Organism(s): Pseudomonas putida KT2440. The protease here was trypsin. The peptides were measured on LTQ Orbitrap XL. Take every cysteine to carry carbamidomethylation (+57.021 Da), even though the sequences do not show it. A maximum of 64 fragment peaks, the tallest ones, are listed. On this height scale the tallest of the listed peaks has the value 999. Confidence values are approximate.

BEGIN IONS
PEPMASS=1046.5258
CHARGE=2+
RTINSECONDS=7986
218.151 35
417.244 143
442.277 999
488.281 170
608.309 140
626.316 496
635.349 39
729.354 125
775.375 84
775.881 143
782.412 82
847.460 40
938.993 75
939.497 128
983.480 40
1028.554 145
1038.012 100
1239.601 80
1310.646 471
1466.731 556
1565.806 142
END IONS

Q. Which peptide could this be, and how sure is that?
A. (-17.03)-QATDKVGVAQQYNAFAAQAK
Certainty: 99%
Alternative assignments: none in contention

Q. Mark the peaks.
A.
- 1466.731: y14
- 626.316: b6
- 1310.646: y12
- 488.281: y5
- 417.244: y4
- 1565.806: y15
- 608.309: b6-H2O
- 729.354: b14²⁺
- 1038.012: precursor-NH3²⁺
- 782.412: b8
- 1239.601: y11
- 847.460: y16²⁺
- 983.480: y9
- 635.349: y6
- 218.151: y2

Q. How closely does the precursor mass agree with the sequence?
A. m/z (calc) = 1046.5265; error = -0.7 ppm.